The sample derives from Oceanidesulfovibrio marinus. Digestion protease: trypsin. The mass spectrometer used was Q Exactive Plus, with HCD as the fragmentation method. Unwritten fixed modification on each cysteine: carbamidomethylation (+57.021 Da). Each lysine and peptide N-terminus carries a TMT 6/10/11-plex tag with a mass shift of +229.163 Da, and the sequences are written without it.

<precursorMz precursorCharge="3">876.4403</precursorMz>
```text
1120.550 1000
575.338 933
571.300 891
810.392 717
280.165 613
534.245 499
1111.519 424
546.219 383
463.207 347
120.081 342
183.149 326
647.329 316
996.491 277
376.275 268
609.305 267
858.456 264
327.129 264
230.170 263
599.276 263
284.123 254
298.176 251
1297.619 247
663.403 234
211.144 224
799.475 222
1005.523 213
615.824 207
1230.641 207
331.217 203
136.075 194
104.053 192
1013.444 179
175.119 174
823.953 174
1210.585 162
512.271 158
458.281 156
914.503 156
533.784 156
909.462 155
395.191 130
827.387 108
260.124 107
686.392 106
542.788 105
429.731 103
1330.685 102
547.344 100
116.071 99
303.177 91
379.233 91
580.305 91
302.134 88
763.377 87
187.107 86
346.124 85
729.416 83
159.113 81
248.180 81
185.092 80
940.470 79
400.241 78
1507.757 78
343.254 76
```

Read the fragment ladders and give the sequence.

Since the precursor at m/z 876.4403 has charge 3+, its neutral mass is 2626.299 Da.

From the C-terminus, the y series, with water plus one proton (19.018) as its origin:
y1 175.119: +156.101 = R
y2 303.177: +128.058 = Q
y3 463.207: +160.030 = C(+57.02)
y4 534.245: +71.038 = A
y5 647.329: +113.084 = L/I
y6 810.392: +163.063 = Y
y7 909.462: +99.070 = V
y8 996.491: +87.029 = S
y9 1111.519: +115.028 = D
y10 1210.585: +99.066 = V
y11 1297.619: +87.034 = S
y13 1507.757: +210.138 = maybe L/I + P; order not shown
Interval from the last y ion to the full peptide (MH+): 1119.55 = a gap, left open

Beginning at a proton (1.007), read the b ions from the N-terminus:
b1 331.217: +330.210 = T with the terminal +229.16
b3 575.338: +244.121 = maybe F + P, or L/I + M; order not shown
b5 729.416: +154.078 = maybe G + P; order not shown
b6 858.456: +129.040 = E
b7 1005.523: +147.067 = F
b8 1120.550: +115.027 = D
b10 1330.685: +210.135 = maybe L/I + P; order not shown

Sequence with mass gaps: T{244.121}{154.078}EFD{210.135}SVDSVYLACQR. L stands for leucine or isoleucine, which have the same mass.

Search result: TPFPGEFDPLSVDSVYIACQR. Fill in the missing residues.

- PF: calculated 244.121, observed 244.121
- PG: calculated 154.074, observed 154.078
- PL: calculated 210.137, observed 210.135
Total: 2626.294 Da calculated, 2626.299 Da from the precursor.

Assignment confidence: near certain
Peak identities:
immonium F	120.081
immonium Y	136.075
int SV-CO	159.113
y1	175.119
int PL-CO	183.149
int SV	187.107
int PL	211.144
intact tag	230.170
int PLS-H2O	280.165
int PGE	284.123
int PLS	298.176
int SVD	302.134
y2	303.177
b1	331.217
y3	463.207
int PLSVD	512.271
y4	534.245
int PGEFD	546.219
a3	547.344
b3	575.338
y5	647.329
b5	729.416
y6	810.392
b6	858.456
y7	909.462
y8	996.491
b7	1005.523
y9	1111.519
b8	1120.550
y10	1210.585
y11	1297.619
b10	1330.685
y13	1507.757